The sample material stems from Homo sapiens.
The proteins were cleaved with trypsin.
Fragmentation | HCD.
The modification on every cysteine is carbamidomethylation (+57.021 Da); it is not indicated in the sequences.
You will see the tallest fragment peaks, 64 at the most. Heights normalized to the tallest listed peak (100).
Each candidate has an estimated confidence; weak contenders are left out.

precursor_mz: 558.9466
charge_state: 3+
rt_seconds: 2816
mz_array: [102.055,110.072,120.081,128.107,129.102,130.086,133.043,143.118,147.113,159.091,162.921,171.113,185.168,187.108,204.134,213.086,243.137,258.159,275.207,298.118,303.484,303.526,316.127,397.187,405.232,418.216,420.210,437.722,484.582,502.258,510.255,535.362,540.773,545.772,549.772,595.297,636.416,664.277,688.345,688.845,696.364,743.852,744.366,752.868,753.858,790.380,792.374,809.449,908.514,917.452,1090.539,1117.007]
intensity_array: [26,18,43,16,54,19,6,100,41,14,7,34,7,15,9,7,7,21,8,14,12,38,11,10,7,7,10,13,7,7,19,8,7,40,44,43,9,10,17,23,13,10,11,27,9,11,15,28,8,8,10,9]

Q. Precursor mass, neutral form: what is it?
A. Evaluating 3 × (m/z − 1.00728) gives 1673.818 Da.

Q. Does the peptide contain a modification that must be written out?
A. Yes. To be listed: deamidation on Q10.

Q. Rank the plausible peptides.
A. GLEWVANIKQ[Deamidated]DGSEK
Assignment confidence: 98%

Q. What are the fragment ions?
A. y1 = 147.113, y4 = 420.210, y6 = 664.277, y7 = 792.374, y9(2+) = 510.255, y10 = 1090.539, y10(2+) = 545.772, y12(2+) = 688.345, y13(2+) = 752.868, b2 = 171.113, y1-H2O = 129.102, y1-NH3 = 130.086, a2 = 143.118, EW-H2O internal = 298.118, EW internal = 316.127, imm E = 102.055, imm W = 159.091, y12(2+) 13C = 688.845